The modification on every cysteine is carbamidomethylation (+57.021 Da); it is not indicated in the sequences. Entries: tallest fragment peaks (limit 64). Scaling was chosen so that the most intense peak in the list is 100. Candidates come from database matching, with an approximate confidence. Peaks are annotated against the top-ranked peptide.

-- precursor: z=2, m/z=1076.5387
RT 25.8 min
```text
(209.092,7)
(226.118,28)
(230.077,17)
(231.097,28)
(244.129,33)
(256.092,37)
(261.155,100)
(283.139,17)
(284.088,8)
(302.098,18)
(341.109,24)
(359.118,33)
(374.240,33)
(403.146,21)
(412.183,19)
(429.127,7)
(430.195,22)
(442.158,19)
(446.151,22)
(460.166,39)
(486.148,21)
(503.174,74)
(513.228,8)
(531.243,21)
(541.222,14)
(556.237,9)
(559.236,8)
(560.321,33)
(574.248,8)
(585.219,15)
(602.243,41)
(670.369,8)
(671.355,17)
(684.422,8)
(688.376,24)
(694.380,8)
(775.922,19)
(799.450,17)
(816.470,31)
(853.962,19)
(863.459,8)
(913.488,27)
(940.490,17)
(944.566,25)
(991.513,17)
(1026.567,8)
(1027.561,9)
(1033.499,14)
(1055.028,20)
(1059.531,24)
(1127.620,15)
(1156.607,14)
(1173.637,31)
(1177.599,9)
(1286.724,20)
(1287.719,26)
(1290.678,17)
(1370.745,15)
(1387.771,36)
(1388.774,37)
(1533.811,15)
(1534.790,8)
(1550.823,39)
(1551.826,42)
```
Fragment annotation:
- 230.08: internal-ND
- 244.13: y2-NH3
- 256.09: b2-H2O
- 261.16: y2
- 284.09: internal-EGD-H2O
- 302.10: internal-EGD
- 359.12: internal-EGDG
- 374.24: y3
- 446.15: b4
- 503.17: b5
- 560.32: y4
- 574.25: a6
- 602.24: b6
- 671.36: y5-NH3
- 688.38: y5
- 694.38: y11^2
- 775.92: y12^2
- 799.45: y6-NH3
- 816.47: y6
- 853.96: y14^2
- 944.57: y7
- 1156.61: y9-NH3
- 1173.64: y9
- 1286.72: y10
- 1287.72: y10 isotope
- 1370.75: y11-NH3
- 1387.77: y11
- 1388.77: y11 isotope
- 1533.81: y12-NH3
- 1550.82: y12
- 1551.83: y12 isotope
Best hit: (carb)-TEGDGVYTLNDKKQWINK
Reliability: 99%
Elemental formula: C94H146N26O32 | Calculated monoisotopic mass: 2151.0596 Da | Precursor mass error: +1.5 ppm | Intensity explained: 62% | Bonds covered: 12 of 17 | Neutral mass: 2151.063 Da | Order not shown by the fragments: T1-D4, N10-D11, N17-K18

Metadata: The specimen is from Homo sapiens. The sample: material: lung tissue; clinical group: lung squamous cell carcinoma tumor; method: label-free LC-MS/MS, Q Exactive, basic reversed-phase fractionation; fraction: bRPLC fraction 02. Digested with trypsin. How were the ions fragmented? By HCD.